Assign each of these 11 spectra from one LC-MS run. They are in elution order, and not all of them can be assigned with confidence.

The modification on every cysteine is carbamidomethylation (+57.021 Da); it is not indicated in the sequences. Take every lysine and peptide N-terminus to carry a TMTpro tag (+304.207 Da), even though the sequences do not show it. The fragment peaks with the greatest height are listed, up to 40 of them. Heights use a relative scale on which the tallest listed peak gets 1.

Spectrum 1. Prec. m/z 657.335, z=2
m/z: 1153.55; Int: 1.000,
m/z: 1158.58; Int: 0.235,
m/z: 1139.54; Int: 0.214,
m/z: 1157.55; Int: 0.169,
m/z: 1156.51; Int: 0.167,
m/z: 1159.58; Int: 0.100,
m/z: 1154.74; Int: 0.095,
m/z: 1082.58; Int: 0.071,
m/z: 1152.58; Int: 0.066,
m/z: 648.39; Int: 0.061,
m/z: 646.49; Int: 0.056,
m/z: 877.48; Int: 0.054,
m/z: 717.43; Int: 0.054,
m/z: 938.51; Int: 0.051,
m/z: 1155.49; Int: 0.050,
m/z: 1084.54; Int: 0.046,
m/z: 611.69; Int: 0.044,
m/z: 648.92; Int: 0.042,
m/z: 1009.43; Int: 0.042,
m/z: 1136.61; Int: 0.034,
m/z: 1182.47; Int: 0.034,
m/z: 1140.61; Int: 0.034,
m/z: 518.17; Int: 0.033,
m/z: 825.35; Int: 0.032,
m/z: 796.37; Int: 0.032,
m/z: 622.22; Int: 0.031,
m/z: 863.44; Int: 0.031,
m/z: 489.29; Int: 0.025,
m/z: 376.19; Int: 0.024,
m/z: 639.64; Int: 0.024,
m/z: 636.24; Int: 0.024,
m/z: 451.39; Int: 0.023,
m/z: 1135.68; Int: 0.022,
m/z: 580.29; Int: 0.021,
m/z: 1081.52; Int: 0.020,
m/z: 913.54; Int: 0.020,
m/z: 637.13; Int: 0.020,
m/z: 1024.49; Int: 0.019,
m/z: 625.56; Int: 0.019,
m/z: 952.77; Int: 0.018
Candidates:
  GGVQACFDR (prob. 90%)
Intensity explained: 16%; Bond coverage: 5 of 8; Protein's organism: Mus musculus
Marked peaks:
- 796.37: y6
- 646.49: b4
- 717.43: b5
- 1024.49: b7
- 1139.54: b8
- 580.29: y4-NH3
- 648.39: prec-H2O++
- 1140.61: b8 iso1

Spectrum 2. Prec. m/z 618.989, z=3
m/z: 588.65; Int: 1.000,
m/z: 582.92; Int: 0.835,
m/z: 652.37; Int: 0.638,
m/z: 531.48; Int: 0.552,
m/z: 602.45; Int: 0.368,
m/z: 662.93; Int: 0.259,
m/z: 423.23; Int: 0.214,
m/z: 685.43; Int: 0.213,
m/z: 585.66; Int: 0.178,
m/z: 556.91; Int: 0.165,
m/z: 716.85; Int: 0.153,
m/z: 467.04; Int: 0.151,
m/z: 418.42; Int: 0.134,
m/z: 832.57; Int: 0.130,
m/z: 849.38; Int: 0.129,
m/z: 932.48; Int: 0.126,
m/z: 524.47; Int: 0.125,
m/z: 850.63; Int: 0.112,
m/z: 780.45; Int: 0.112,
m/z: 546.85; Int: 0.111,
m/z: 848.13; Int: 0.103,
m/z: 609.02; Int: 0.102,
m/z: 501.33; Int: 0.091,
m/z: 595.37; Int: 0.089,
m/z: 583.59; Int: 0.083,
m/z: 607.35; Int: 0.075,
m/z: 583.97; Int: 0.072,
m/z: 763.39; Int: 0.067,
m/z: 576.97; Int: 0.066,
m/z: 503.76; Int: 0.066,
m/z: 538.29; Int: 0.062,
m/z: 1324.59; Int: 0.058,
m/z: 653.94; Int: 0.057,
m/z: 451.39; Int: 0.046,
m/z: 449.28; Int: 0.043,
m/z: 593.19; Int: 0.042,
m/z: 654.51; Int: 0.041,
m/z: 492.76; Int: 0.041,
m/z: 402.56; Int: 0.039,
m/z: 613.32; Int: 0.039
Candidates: unidentified

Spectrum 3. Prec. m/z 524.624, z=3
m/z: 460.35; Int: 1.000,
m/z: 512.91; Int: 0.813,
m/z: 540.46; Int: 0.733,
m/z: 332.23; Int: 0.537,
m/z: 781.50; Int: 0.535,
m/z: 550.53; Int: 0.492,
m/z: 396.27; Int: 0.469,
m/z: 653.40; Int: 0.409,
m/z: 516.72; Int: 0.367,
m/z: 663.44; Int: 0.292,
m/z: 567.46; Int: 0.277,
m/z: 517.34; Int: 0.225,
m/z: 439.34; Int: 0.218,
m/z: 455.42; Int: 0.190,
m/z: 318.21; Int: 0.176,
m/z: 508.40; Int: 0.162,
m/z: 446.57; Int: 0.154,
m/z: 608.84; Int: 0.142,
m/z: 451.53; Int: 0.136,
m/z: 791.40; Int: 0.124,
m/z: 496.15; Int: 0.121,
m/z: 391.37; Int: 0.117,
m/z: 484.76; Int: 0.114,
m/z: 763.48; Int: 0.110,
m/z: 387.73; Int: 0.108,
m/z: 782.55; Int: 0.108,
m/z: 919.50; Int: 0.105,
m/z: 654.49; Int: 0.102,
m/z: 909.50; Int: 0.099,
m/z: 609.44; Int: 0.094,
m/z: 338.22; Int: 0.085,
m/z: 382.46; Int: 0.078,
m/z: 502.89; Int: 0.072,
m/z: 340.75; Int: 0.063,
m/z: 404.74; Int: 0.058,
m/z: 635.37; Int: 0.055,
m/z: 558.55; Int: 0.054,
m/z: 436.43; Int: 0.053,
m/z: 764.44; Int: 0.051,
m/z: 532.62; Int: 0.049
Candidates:
  MNIQQLTTYR (prob. 99%)
Intensity explained: 70%; Bond coverage: 7 of 9; Protein's organism: Mus musculus
Marked peaks:
- 338.22: y2
- 439.34: y3
- 540.46: y4
- 653.40: y5
- 781.50: y6
- 391.37: y6++
- 909.50: y7
- 455.42: y7++
- 436.43: b1
- 663.44: b3
- 332.23: b3++
- 791.40: b4
- 396.27: b4++
- 919.50: b5
- 460.35: b5++
- 516.72: b6++
- 567.46: b7++
- 318.21: y5-H2O++
- 382.46: y6-H2O++
- 502.89: y8-H2O++
- 451.53: b5-H2O++
- 558.55: b7-H2O++
- 763.48: a4 or y6-H2O
- 654.49: y5 iso1
- 782.55: y6 iso1

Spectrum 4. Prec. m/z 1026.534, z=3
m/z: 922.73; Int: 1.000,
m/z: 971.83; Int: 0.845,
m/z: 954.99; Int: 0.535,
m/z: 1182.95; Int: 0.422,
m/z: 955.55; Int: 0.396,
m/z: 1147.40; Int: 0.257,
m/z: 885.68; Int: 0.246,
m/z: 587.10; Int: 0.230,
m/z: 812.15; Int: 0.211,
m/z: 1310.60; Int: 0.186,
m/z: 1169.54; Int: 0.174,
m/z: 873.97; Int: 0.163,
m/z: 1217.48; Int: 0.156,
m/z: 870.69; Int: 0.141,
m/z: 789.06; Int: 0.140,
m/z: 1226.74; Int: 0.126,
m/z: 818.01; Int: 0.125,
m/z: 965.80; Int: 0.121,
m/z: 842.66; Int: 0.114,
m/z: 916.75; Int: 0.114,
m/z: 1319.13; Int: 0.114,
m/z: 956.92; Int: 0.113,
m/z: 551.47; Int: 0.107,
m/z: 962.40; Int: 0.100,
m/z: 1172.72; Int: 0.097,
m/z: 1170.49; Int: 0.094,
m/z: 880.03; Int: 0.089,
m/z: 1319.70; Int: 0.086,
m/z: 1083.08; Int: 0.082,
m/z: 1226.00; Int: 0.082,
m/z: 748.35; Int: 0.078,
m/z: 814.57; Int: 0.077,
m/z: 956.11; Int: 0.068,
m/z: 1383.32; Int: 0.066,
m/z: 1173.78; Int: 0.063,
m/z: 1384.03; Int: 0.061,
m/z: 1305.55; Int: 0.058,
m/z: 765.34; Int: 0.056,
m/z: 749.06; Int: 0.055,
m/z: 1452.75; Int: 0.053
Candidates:
  KVQHAPPEMGPQPSAEASWQFF (prob. 99%)
Intensity explained: 65%; Bond coverage: 12 of 21; Protein's organism: Mus musculus
Marked peaks:
- 1169.54: y10
- 551.47: b4++
- 1172.72: b5
- 587.10: b5++
- 748.35: b8++
- 842.66: b10++
- 954.99: b12++
- 1083.08: b15++
- 1147.40: b16++
- 765.34: b16+++
- 1182.95: b17++
- 789.06: b17+++
- 1226.00: b18++
- 818.01: b18+++
- 1319.13: b19++
- 880.03: b19+++
- 1383.32: b20++
- 922.73: b20+++
- 971.83: b21+++
- 1170.49: y10 iso1
- 1173.78: b5 iso1

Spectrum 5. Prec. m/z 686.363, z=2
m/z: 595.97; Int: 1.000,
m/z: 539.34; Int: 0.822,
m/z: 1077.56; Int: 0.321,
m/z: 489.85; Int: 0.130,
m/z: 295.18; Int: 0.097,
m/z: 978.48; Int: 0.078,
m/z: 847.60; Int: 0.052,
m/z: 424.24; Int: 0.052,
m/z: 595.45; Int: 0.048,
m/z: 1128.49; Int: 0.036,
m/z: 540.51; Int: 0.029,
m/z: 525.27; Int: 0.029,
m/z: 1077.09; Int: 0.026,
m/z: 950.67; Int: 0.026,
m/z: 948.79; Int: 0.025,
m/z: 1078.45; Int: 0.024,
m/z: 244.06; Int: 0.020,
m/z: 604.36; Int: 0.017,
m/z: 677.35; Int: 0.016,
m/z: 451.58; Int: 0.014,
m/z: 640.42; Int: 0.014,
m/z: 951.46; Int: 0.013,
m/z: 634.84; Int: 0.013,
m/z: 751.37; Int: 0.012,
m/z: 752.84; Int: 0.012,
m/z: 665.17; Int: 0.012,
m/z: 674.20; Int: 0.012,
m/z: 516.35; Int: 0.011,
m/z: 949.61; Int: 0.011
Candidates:
  DIAQDMVLY (prob. 99%)
Intensity explained: 25%; Bond coverage: 4 of 8; Protein's organism: Mus musculus
Marked peaks:
- 295.18: y2
- 525.27: y4
- 604.36: b3
- 847.60: b5
- 978.48: b6
- 489.85: b6++
- 1077.56: b7
- 1078.45: b7 iso1

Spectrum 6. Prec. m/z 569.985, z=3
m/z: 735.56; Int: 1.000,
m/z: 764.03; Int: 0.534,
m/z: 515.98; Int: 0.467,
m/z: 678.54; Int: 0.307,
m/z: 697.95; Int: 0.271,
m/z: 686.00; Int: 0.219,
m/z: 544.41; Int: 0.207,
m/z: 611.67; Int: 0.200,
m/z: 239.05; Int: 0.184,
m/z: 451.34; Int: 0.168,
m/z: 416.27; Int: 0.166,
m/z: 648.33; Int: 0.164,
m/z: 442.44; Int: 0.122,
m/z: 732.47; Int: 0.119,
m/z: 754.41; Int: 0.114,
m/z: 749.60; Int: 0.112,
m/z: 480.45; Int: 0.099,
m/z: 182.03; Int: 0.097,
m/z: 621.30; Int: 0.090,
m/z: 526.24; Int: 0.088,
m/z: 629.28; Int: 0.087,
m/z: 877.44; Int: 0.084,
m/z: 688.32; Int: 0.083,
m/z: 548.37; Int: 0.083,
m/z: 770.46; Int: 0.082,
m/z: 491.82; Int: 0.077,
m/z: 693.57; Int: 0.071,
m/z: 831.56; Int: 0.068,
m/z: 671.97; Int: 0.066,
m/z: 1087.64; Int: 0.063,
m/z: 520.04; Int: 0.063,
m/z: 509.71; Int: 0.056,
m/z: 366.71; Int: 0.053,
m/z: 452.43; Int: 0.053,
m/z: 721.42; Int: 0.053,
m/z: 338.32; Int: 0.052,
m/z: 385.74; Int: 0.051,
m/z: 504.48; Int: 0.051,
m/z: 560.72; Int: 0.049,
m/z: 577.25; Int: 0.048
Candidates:
  AGSVLVQAGPWVGY (prob. 99%)
Intensity explained: 64%; Bond coverage: 8 of 13; Protein's organism: Mus musculus
Marked peaks:
- 182.03: y1
- 239.05: y2
- 338.32: y3
- 621.30: y5
- 678.54: y6
- 749.60: y7
- 877.44: y8
- 732.47: b5
- 831.56: b6
- 480.45: b7++
- 515.98: b8++
- 1087.64: b9
- 544.41: b9++
- 686.00: b11++
- 735.56: b12++
- 764.03: b13++
- 416.27: b6++ or b2-NH3

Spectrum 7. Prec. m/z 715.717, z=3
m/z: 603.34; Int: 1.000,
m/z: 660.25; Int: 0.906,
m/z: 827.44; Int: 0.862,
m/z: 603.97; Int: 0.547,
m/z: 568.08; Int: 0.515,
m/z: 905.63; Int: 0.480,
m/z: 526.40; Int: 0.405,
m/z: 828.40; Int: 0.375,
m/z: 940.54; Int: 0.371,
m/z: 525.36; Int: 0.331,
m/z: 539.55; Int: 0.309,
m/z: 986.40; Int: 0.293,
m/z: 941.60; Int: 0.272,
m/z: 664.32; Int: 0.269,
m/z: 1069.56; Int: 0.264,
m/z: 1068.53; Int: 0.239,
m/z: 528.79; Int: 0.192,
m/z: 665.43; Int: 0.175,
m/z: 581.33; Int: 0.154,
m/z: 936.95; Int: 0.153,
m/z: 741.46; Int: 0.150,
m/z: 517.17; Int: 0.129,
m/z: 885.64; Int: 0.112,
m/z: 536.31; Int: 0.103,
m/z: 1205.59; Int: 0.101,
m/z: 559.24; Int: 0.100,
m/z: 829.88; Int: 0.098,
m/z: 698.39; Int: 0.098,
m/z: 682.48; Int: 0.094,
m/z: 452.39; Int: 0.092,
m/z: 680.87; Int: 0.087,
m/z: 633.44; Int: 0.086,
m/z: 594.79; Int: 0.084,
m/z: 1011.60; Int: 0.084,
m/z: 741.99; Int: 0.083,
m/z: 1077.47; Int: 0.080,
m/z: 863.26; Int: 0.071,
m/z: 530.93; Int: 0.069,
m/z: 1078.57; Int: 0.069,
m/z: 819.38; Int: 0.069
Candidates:
  YITGD[Dehydrated]QLGALYQDFVR (prob. 35%)
  something unlisted (prob. 65%)
Marked peaks:
- 536.31: y4
- 664.32: y5
- 827.44: y6
- 940.54: y7
- 1011.60: y8
- 1068.53: y9
- 581.33: b2
- 682.48: b3
- 1077.47: b7
- 568.08: b8++
- 1205.59: b9
- 603.34: b9++
- 660.25: b10++
- 741.46: b11++
- 863.26: b13++
- 936.95: b14++
- 986.40: b15++
- 819.38: b5-NH3
- 828.40: y6 iso1
- 941.60: y7 iso1
- 1078.57: b7 iso1

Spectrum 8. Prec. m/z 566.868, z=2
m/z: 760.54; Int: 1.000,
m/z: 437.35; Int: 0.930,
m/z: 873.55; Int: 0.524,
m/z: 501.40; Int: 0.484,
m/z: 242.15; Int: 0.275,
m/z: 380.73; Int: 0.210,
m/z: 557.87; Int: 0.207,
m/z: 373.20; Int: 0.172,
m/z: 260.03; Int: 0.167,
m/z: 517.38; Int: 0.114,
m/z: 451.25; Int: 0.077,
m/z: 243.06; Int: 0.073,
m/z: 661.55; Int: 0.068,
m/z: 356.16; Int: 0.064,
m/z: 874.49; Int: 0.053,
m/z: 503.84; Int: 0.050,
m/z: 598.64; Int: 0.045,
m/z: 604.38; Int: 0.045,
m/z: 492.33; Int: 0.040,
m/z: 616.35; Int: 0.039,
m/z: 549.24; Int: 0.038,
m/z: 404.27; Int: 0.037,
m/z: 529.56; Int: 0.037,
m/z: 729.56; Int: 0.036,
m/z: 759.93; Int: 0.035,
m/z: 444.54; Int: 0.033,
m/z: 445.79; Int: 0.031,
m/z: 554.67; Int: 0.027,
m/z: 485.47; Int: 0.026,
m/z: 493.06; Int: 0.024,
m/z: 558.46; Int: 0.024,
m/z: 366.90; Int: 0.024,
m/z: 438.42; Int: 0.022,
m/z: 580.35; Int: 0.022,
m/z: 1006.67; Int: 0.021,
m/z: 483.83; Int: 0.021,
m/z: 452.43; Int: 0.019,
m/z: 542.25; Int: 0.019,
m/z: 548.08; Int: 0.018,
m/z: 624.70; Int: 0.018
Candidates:
  VISGVLQL (prob. 99%)
Intensity explained: 54%; Bond coverage: 6 of 7; Protein's organism: Mus musculus
Marked peaks:
- 260.03: y2
- 373.20: y3
- 616.35: y6
- 729.56: y7
- 404.27: b1
- 517.38: b2
- 604.38: b3
- 661.55: b4
- 760.54: b5
- 873.55: b6
- 242.15: y2-H2O
- 356.16: y3-NH3
- 557.87: prec-H2O++
- 874.49: b6 iso1

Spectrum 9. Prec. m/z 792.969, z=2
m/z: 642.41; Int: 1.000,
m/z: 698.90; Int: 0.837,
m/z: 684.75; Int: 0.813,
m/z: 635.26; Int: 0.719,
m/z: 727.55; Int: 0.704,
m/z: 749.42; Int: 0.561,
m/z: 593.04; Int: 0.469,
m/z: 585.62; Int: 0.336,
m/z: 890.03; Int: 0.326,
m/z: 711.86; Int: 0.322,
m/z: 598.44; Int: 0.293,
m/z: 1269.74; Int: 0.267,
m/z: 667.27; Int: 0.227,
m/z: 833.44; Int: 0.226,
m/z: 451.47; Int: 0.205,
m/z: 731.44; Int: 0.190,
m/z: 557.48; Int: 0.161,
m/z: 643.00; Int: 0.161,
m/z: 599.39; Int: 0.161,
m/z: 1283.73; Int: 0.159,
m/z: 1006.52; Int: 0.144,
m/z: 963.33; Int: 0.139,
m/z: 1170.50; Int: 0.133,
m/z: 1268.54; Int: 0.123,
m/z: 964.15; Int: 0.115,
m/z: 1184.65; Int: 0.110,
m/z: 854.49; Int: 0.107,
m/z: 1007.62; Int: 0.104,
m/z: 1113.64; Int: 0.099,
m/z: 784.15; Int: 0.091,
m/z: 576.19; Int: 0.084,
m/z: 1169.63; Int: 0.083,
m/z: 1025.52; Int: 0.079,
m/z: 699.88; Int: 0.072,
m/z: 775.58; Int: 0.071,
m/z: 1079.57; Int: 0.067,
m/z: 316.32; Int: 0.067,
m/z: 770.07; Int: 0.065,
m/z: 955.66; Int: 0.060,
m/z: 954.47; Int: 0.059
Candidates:
  AVQQPDGLAVLGI (prob. 99%)
Intensity explained: 21%; Bond coverage: 6 of 12; Protein's organism: Mus musculus
Marked peaks:
- 585.62: y6
- 642.41: y7
- 854.49: y9
- 731.44: b4
- 1113.64: b8
- 1184.65: b9
- 1283.73: b10
- 784.15: prec-H2O++

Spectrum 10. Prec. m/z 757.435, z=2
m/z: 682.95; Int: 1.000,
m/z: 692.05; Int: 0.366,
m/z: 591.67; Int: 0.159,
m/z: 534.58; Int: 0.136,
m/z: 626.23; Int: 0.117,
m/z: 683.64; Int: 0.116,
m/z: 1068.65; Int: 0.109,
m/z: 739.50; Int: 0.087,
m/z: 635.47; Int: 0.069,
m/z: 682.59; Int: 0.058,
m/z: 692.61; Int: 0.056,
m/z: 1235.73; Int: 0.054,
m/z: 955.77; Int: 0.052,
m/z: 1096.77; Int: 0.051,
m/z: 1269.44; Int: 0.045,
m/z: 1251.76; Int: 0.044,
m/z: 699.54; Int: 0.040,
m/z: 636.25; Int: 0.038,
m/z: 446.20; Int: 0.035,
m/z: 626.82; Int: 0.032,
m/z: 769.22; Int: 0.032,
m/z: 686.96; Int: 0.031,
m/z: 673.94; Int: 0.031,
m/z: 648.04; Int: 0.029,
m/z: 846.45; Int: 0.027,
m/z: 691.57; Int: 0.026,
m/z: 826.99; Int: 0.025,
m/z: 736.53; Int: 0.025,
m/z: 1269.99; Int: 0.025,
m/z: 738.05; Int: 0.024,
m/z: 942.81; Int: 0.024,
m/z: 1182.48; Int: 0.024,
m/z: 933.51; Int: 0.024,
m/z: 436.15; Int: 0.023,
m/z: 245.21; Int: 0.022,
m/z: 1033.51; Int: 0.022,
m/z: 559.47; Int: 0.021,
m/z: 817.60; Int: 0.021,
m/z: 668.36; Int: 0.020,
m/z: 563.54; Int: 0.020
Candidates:
  LYSTWIGGSIL (prob. 90%)
Intensity explained: 10%; Bond coverage: 6 of 10
Marked peaks:
- 245.21: y2
- 446.20: y5
- 559.47: y6
- 846.45: y8
- 933.51: y9
- 668.36: b3
- 1068.65: b6
- 1182.48: b8
- 1251.76: b9-H2O

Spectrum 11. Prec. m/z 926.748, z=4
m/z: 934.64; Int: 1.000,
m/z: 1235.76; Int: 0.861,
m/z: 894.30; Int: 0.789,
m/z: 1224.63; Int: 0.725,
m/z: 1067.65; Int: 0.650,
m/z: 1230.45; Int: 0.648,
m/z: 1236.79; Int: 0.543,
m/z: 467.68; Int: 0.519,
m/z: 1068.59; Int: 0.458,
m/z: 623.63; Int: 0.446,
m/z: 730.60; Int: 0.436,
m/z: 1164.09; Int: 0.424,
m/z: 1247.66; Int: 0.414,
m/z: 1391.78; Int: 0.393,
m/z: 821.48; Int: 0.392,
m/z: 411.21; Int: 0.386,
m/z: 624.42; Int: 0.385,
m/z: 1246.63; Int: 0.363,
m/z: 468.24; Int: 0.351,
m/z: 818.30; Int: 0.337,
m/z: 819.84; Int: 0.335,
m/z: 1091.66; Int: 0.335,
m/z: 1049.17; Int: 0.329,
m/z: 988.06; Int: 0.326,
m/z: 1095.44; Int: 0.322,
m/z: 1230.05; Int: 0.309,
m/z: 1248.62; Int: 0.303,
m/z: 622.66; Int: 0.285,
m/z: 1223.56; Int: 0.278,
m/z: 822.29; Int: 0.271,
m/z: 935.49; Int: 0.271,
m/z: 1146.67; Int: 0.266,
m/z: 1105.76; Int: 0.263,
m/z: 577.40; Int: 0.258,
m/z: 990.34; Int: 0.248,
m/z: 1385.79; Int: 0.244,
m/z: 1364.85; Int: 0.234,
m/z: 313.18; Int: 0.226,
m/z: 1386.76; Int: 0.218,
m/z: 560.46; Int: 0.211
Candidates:
  ASNPFLPSGAPPTGPSVTNPFQPAPPATLTLNQL (prob. 60%)
  something unlisted (prob. 40%)
Marked peaks:
- 1067.65: y10
- 1235.76: y12
- 577.40: b3
- 821.48: b5
- 934.64: b6
- 1246.63: b10
- 1049.17: b19++
- 935.49: b6 iso1
- 1068.59: y10 iso1
- 1236.79: y12 iso1

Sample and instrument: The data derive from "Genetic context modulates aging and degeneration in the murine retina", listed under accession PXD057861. Species sampled: Mus musculus. Half retinas extracted in methanol:acetonitrile:water, protein pellets resolubilized, reduced, alkylated, trypsin digested, C18 cleaned, TMTpro 16-plex labelled with pooled carrier; nanoLC 180 min on Orbitrap Eclipse with FAIMS, SPS MS3 real-time search, positive mode. Conditions of this sample: material: retina; mixed conditions: nine mouse strains at 4, 12 and 18 months, both sexes, plus pooled carrier channel. Protease for the digest: trypsin. MS instrument: Orbitrap Eclipse | fragmentation: CID. Fragment tolerance: 0.5 m/z.